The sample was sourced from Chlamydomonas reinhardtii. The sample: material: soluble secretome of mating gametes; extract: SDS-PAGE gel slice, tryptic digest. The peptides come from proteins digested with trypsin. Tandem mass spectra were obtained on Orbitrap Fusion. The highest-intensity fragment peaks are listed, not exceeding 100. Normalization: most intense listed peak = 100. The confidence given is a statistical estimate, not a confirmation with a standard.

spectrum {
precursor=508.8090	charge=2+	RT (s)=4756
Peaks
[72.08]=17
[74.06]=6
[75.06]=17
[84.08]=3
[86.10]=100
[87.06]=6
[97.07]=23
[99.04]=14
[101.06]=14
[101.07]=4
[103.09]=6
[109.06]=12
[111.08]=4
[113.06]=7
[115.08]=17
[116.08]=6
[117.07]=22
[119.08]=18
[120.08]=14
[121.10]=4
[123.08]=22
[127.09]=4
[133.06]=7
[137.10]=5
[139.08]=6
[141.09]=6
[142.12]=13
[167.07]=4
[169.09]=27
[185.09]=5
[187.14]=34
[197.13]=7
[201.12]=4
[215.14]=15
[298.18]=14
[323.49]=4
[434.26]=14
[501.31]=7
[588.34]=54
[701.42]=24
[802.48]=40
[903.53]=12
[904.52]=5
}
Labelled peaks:
m/z 501.31: y4
m/z 588.34: y5 +S
m/z 701.42: y6 +L
m/z 802.48: y7 +T
m/z 903.53: y8 +T
m/z 215.14: b2 +IT
m/z 197.13: b2-H2O
m/z 298.18: b3-H2O
m/z 187.14: a2
m/z 201.12: int LS
m/z 72.08: imm V
m/z 74.06: imm T
m/z 86.10: imm L/I
m/z 87.06: imm N
Match: ITTLSLNVR
Est. probability: 99%
Other candidates: none
Mods: none | Calculated monoisotopic mass: 1015.6026 Da | Intensity explained: 53% | Cleavages seen: 5 of 8 | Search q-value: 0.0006 | From protein: Intraflagellar transport protein 25 (IFT25, B8LIX8) | Residues: 60-68 | Protein's organism: Chlamydomonas reinhardtii | Measured neutral mass: 1015.603 Da